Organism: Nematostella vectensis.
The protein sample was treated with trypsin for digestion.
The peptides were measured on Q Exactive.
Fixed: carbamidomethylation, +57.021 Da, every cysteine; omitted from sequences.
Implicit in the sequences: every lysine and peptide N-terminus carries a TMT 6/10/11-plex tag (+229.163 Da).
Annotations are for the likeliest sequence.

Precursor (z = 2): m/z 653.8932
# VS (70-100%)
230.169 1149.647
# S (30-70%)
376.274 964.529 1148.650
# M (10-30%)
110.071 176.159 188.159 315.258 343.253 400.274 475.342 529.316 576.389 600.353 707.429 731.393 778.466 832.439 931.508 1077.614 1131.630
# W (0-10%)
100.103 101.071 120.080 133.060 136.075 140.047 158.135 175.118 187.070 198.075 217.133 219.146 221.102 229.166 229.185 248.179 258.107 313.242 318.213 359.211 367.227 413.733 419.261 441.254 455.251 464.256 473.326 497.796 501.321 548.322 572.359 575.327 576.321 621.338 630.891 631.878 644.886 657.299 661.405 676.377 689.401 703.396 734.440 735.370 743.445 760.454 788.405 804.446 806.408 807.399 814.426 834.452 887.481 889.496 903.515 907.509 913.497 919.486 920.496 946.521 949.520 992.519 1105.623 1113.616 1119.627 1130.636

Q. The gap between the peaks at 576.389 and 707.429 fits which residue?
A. With a residue mass of 131.040, methionine (M) matches the gap of 131.040.

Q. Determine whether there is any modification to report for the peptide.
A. No, nothing to report.

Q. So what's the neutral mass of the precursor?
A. Take the m/z, subtract 1.00728, multiply what remains by 2, and you get 1305.772 Da.

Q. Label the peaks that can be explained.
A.
  230.169 tag ion
  376.274 y1
  964.529 y7
  343.253 b1
  529.316 b3
  832.439 b6
  600.353 b4
  315.258 a1
  731.393 b5
  576.389 y3
  778.466 y5
  707.429 y4
  475.342 y2
  931.508 b7
  400.274 b2
  501.321 a3
  814.426 b6-18
  644.886 parent-18^2
  913.497 b7-18
  703.396 a5
  572.359 a4
  907.509 y6
  804.446 a6
  903.515 a7
  258.107 internal-GEA
  187.070 internal-GE
  760.454 y5-18
  889.496 y6-18
  946.521 y7-18

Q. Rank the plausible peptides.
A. LGEAMTVK
Est. probability: 99%